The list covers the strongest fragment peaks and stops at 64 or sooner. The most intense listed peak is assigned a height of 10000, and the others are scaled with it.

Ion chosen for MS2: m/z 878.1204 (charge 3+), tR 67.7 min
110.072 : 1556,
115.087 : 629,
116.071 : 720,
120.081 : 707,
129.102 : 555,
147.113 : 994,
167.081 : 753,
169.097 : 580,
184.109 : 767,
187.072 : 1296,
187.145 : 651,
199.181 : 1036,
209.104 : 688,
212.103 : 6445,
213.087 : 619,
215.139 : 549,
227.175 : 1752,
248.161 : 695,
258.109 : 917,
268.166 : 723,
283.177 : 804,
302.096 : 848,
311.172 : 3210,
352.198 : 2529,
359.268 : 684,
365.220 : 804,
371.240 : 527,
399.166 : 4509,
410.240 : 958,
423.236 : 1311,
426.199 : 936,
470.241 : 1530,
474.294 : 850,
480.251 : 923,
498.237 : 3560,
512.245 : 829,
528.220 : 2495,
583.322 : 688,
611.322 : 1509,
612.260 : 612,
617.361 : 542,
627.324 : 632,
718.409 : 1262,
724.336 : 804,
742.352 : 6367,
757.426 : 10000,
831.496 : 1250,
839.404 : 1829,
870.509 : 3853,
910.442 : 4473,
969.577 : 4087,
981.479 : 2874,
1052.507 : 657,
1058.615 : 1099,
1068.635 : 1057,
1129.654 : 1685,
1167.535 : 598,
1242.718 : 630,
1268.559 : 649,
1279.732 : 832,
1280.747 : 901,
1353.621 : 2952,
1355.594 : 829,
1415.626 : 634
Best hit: TIHAGFDPAAADADPNVVLPWDVLK
Confidence: very strong, 99%
PTMs: none | Elemental formula: C121H182N30O36 | Intensity explained: 77% | Bonds covered: 19 of 24 | Measured neutral mass: 2631.339 Da | Order not fixed by the main ion series: T1-I2, A13-D14, P15-N16, P20-W21, V23-L24
Peaks accounted for: immonium H (110.072), immonium F (120.081), y1-H2O (129.102), y1 (147.113), internal PA (169.097), internal PN-CO (184.109), internal AD (187.072), a2 (187.145), internal HA (209.104), internal PN (212.103), internal DP (213.087), b2 (215.139), internal AAD (258.109), internal DAD (302.096), internal PNV (311.172), b3 (352.198), y3 (359.268), internal PWD (399.166), internal PNVV (410.240), b4 (423.236), internal DPNV (426.199), y4 (474.294), b5 (480.251), internal PWDV (498.237), internal PWDVL (611.322), b6 (627.324), b7-H2O (724.336), b7 (742.352), y6 (757.426), b8 (839.404), y7 (870.509), b9 (910.442), y8 (969.577), b10 (981.479), b11 (1052.507), y9 (1068.635), b12 (1167.535), y11 (1279.732), b14 (1353.621)

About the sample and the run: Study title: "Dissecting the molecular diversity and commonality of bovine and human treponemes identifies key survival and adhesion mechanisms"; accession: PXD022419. Sample conditions: organism: Treponema pedis; material: cell pellet. The proteins had been digested by trypsin. Spectra from Q Exactive.